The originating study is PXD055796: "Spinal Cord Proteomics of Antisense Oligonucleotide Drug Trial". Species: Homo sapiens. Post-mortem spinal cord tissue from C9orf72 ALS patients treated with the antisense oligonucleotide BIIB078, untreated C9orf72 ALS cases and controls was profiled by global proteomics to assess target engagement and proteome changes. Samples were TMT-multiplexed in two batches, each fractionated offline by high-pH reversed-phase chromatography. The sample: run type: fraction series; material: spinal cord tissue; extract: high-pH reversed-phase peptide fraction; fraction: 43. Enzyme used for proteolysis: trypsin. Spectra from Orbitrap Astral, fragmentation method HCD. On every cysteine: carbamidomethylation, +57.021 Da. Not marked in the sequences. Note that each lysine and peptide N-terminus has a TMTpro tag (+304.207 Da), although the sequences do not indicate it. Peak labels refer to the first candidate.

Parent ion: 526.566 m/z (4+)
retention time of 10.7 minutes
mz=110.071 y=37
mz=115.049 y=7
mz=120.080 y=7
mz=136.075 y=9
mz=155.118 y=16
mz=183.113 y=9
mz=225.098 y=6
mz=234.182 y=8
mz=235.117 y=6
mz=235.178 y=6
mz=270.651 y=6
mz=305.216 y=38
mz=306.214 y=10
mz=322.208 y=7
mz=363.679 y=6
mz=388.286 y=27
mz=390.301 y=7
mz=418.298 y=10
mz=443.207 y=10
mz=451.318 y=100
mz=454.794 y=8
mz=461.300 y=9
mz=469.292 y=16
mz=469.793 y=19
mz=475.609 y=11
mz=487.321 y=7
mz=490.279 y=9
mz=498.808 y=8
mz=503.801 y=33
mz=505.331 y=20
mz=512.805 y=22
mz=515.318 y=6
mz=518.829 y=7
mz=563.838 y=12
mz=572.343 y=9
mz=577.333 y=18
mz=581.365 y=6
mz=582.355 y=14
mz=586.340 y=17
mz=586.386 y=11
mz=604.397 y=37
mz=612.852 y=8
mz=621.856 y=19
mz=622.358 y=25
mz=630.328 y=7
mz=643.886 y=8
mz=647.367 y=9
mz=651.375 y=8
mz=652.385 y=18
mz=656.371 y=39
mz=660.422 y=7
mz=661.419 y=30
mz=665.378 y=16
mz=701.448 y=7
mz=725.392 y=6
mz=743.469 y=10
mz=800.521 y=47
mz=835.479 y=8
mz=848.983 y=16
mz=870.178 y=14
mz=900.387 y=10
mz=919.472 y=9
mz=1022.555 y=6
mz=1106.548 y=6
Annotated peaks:
110.071 → imm H
120.080 → imm F
225.098 → internal-HS
305.216 → intact tag
390.301 → a1
418.298 → b1
451.318 → y1
469.292 → b6^2
469.793 → b6^2+i
487.321 → b2-18
503.801 → b7-18^2
505.331 → b2
512.805 → b7^2
577.333 → b8-18^2
586.340 → b8^2
586.386 → b3-18
604.397 → b3
612.852 → b9-18^2
621.856 → b9^2
622.358 → b9^2+i
656.371 → b10-18^2
661.419 → y3
665.378 → b10^2
701.448 → b4
800.521 → b5
Possible identities:
* ISVPVHSFASLN[Ammonia-loss]IK: more likely than not